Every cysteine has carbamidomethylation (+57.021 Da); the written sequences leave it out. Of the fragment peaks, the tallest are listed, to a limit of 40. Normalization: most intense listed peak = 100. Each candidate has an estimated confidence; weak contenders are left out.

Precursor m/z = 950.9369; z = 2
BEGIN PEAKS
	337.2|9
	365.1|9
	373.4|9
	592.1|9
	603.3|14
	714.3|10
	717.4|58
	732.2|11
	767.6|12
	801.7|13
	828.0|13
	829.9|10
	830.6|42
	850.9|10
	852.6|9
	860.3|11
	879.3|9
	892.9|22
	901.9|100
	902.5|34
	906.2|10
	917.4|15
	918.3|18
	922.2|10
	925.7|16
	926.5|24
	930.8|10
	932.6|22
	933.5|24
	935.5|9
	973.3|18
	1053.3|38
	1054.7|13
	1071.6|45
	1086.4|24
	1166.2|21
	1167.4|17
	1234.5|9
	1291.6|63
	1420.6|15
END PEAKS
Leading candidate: EAS[Phospho]LEGYQLLNDDVVR (prob. 0.99)
Modifications: phosphorylation on S3
Theoretical neutral mass: 1899.8615 Da
Mass error: -1.2 ppm
Intensity explained: 61%
Residues the ladder does not order: E1-A2, Q8-L9, V14-R16
Peak annotations: y3 at 373.4 | b5-H2O at 592.1 | y5 at 603.3 | y6 at 717.4 | b7-H3PO4 at 732.2 | y13^2+ at 767.6 | y7 at 830.6 | y14^2+ at 850.9 | b8-H3PO4 at 860.3 | precursor-H3PO4^2+ at 901.9 | y8-NH3 at 926.5 | b9-H3PO4 at 973.3 | b9-H2O at 1053.3 | y9 at 1071.6 | b10-H3PO4 at 1086.4 | y10 at 1234.5 | y11 at 1291.6 | y12 at 1420.6

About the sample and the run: The sample was taken from Arabidopsis thaliana. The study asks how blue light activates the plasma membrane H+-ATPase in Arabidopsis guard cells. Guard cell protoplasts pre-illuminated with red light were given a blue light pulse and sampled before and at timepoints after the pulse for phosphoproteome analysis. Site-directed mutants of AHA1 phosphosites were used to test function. The protein sample was treated with trypsin for digestion. What were the spectra measured on? LTQ Orbitrap. Low-resolution MS/MS; allow 0.5 m/z on fragment masses.